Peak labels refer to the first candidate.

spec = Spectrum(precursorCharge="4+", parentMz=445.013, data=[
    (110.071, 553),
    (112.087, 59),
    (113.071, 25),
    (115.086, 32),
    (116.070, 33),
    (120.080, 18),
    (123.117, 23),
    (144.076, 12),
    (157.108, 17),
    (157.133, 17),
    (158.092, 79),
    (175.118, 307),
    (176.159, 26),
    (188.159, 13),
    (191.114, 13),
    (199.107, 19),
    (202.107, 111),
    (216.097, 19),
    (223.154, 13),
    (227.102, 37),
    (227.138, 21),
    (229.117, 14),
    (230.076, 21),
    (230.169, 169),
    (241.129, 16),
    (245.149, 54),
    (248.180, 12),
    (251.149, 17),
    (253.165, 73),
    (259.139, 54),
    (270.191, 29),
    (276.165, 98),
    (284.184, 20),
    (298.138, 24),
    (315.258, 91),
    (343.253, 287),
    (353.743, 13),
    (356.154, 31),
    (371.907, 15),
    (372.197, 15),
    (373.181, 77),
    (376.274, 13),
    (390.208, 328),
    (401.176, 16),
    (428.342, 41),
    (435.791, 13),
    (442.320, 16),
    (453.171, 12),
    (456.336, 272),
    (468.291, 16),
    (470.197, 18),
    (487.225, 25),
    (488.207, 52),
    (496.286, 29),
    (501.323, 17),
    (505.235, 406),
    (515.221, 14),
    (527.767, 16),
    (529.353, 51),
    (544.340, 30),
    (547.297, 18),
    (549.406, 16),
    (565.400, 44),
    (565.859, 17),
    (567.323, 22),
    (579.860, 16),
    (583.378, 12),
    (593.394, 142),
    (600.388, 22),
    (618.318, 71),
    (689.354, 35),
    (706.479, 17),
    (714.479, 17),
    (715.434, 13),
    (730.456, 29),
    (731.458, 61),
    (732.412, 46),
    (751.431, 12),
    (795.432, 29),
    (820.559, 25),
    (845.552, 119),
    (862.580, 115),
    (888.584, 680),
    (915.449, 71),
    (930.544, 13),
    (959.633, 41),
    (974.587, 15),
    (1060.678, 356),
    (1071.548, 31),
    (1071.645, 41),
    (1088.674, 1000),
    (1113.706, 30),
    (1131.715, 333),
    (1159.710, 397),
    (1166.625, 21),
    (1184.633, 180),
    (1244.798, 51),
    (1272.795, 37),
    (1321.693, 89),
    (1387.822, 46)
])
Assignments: 175.12 [y1 +R], 276.17 [y2 +T], 390.21 [y3 +N], 505.24 [y4 +D], 618.32 [y5 +L], 689.35 [y6 +A], 915.45 [y8 +PE], 1071.55 [y9 +R], 1184.63 [y10 +L], 1321.69 [y11 +H], 343.25 [b1 +(+229.16)-L], 456.34 [b2 +L], 593.39 [b3 +H], 706.48 [b4 +L], 353.74 [b4^2], 862.58 [b5 +R], 959.63 [b6 +P], 1088.67 [b7 +E], 1159.71 [b8 +A], 1272.80 [b9 +L], 1387.82 [b10 +D], 751.43 [b11^2 +N], 157.11 [y1-H2O], 158.09 [y1-NH3], 259.14 [y2-NH3], 372.20 [y3-H2O], 373.18 [y3-NH3], 487.23 [y4-H2O], 488.21 [y4-NH3], 527.77 [y9-NH3^2], 1166.63 [y10-H2O], 845.55 [b5-NH3], 1071.65 [b7-NH3], 315.26 [a1], 428.34 [a2], 565.40 [a3], 1060.68 [a7], 1131.72 [a8], 1244.80 [a9], 199.11 [int(PE-CO)], 216.10 [int(NT)], 223.15 [int(LH-CO)], 227.10 [int(PE)], 229.12 [int(LD)], 230.08 [int(DN)], 251.15 [int(LH)], 270.19 [int(LR)], 298.14 [int(PEA)], 496.29 [int(LRPE)], 110.07 [imm. H], 112.09 [imm. R-NH3], 230.17 [cleaved tag]
Call: (+229.16)-LLHLRPEALDNTR
Posterior probability: 99%
Lower-ranked matches: none
Mods: a TMT 6/10/11-plex tag on the N-terminus | Elemental formula: C75[13C]4H134N23[15N]O22 | Bond coverage: 12 of 12 | Protein: Double-strand break repair protein (NEMVEDRAFT_v1g245550, A7SIW1) | Position in protein: 455-467 | Protein's organism: Nematostella vectensis | Observed mass: 1776.023 Da

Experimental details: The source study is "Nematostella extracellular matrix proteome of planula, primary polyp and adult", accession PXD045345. The sample derives from Nematostella vectensis. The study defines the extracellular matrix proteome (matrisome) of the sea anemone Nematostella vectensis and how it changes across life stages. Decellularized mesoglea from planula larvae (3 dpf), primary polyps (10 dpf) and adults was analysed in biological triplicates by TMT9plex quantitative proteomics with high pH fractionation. Experimental condition: material: decellularized mesoglea (extracellular matrix). Enzymatic digestion was performed using trypsin. Acquisition was done on Q Exactive.